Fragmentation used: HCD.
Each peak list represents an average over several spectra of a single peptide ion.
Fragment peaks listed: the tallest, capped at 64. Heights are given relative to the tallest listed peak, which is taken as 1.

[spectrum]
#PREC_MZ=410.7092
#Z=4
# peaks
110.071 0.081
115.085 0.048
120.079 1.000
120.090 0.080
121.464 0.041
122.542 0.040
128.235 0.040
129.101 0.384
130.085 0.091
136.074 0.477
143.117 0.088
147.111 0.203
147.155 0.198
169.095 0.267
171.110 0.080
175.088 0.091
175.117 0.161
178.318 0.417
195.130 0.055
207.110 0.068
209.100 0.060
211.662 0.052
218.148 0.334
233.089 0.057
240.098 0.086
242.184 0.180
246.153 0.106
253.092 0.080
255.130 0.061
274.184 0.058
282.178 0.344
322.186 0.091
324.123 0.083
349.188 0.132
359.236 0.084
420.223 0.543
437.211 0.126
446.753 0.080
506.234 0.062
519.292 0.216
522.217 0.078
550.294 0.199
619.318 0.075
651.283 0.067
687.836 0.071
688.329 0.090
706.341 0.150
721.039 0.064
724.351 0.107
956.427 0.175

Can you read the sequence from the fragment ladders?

With a charge of 4+, the precursor at m/z 410.7092 amounts to 1638.808 Da as a neutral molecule.

Take water plus a proton (19.018) as the start and read the y series from the C-terminus:
y1 147.111: +128.093 = K
y2 218.148: +71.037 = A
y3 349.188: +131.040 = M
y4 420.223: +71.035 = A
y5 519.292: +99.069 = V
Remainder from the last y ion to MH+: 1120.52 = an unassigned stretch

b series read N-terminus first; origin at a proton (1.007):
b ion 322.186: +321.179 = an unassigned stretch
b ion 437.211: +115.025 = D
b ion 550.294: +113.083 = L/I
b ion 724.351: +174.057 = a mass that would fit A + C, or S + S

Between the cleavages of b 724.351 and y 519.292, by the precursor mass: 397.18 = an unassigned stretch

From these steps alone: [321.179]DL[174.057][397.18]VAMAK. Any L could be I.

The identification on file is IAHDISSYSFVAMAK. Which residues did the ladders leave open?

321.179 = IAH (calculated 321.180)
174.057 = SS (calculated 174.064)
397.18 = YSF (calculated 397.164)
Peptide mass: 1638.808 Da (calculated).

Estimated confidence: 99%
Peaks accounted for:
  147.111 y1
  218.148 y2
  349.188 y3
  420.223 y4
  519.292 y5
  322.186 b3
  437.211 b4
  550.294 b5
  724.351 b7
  129.101 y1-H2O
  130.085 y1-NH3
  619.318 b6-H2O
  706.341 b7-H2O
  143.117 internal VA-CO
  171.110 internal VA
  209.100 internal AH
  253.092 internal HD
  324.123 internal AHD
  110.071 Imm-H
  120.079 Imm-F
  136.074 Imm-Y